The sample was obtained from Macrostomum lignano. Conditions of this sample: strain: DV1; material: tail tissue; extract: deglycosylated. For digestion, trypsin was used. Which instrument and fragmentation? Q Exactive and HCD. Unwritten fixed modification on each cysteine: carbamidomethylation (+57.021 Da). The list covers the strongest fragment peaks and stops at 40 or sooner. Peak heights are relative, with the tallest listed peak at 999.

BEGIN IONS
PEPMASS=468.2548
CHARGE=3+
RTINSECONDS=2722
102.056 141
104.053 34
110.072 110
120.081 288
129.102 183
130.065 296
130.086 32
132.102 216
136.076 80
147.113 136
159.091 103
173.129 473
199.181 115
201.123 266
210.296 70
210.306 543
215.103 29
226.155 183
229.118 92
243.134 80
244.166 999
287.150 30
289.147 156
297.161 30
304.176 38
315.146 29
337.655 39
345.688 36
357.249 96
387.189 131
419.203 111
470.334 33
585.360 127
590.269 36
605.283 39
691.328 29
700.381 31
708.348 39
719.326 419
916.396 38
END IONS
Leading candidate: FRDWNVDLIPK
Match probability: 99%
PTMs: none | Theoretical neutral mass: 1401.7405 Da | Error: +1.5 ppm | Share of listed intensity explained: 55% | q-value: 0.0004 | Order taken from the database: F1-R2
Labelled peaks:
147.113 → y1
244.166 → y2
357.249 → y3
470.334 → y4
585.360 → y5
304.176 → b2
419.203 → b3
605.283 → b4
719.326 → b5
129.102 → y1-H2O
130.086 → y1-NH3
226.155 → y2-H2O
287.150 → b2-NH3
916.396 → b7-NH3
691.328 → a5
201.123 → int. DL-CO
215.103 → int. VD
229.118 → int. DL
120.081 → immonium F
159.091 → immonium W